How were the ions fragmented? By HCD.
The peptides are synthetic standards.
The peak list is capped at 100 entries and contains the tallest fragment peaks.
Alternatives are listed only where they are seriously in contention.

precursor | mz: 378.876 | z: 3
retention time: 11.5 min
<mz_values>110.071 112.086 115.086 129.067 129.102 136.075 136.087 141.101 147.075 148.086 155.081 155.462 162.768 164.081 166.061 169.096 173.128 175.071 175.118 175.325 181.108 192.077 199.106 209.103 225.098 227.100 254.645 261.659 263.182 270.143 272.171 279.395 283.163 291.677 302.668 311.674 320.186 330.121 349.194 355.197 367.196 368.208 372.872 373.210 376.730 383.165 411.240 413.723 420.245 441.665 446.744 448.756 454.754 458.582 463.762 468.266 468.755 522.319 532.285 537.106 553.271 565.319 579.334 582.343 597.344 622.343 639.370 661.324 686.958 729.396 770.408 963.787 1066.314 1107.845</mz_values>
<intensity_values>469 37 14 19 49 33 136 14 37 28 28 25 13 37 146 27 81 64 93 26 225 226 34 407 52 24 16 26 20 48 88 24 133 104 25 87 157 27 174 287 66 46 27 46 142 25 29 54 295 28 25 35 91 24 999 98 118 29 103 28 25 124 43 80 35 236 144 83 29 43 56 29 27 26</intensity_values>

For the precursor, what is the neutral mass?
With 1.00728 as the proton mass, (m/z − 1.00728) × 3 = 1133.606 Da.

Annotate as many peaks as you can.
{"175.118": "y1", "272.171": "y2", "582.343": "y5", "291.677": "y5²⁺", "639.370": "y6", "320.186": "y6²⁺", "376.730": "y7²⁺", "420.245": "y8²⁺", "463.762": "y9²⁺", "532.285": "y10²⁺", "355.197": "y10³⁺", "209.103": "b2", "383.165": "b4", "553.271": "b6", "411.240": "y3-NH3", "468.266": "y4-NH3", "565.319": "y5-NH3", "283.163": "y5-NH3²⁺", "622.343": "y6-NH3", "311.674": "y6-NH3²⁺", "454.754": "y9-H2O²⁺", "181.108": "a2", "372.872": "p-H2O³⁺", "147.075": "internal-SS-CO", "155.081": "internal-GP", "175.071": "internal-SS", "225.098": "internal-HS", "110.071": "H immonium", "112.086": "R-NH3 immonium"}

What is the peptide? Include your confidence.
AHSSLGPGRPR
Conf.: confident, 99%